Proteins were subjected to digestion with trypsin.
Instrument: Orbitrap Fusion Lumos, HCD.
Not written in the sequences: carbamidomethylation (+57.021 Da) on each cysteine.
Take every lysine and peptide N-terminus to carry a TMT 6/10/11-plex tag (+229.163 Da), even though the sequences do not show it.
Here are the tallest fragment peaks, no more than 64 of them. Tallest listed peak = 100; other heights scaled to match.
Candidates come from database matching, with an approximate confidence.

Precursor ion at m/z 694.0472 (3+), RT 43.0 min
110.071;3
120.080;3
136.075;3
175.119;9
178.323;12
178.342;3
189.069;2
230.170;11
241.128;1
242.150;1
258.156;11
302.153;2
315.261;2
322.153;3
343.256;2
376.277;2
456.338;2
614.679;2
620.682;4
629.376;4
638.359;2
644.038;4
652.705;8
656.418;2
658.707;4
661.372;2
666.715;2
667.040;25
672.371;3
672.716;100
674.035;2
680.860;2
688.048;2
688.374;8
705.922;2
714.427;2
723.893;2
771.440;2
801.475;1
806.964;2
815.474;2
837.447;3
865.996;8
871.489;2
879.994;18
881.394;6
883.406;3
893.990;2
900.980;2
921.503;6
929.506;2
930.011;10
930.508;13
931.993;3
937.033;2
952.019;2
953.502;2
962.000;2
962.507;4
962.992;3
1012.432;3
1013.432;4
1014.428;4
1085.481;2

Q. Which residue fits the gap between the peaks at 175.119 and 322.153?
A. The distance between the peaks is 147.034, which fits the residue mass of methionine (M) with oxidation, 147.035.

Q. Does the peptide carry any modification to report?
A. Yes. Mods: oxidation on M12.

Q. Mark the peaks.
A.
y1 +R	175.119
y2 +M(ox)	322.153
b1 +L	343.256
b2 +L	456.338
b4 +AE	656.418
b8++	714.427
b10++ +MA	815.474
b11++ +E	879.994
b12++ +M(ox)	953.502
y2-CH4SO	258.156
b8-NH3++	705.922
b9-NH3++	771.440
b10-NH3++	806.964
b11-NH3++	871.489
a1	315.261
parent-CH4SO+++	672.716
parent-H2O+++	688.048
parent-NH3+++	688.374
intact tag	230.170

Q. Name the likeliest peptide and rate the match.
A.
1. LLAEKEREMAEM(ox)R, almost certain, 99%

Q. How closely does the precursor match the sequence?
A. The m/z should be 694.0480 in theory, so the error is -1.2 ppm.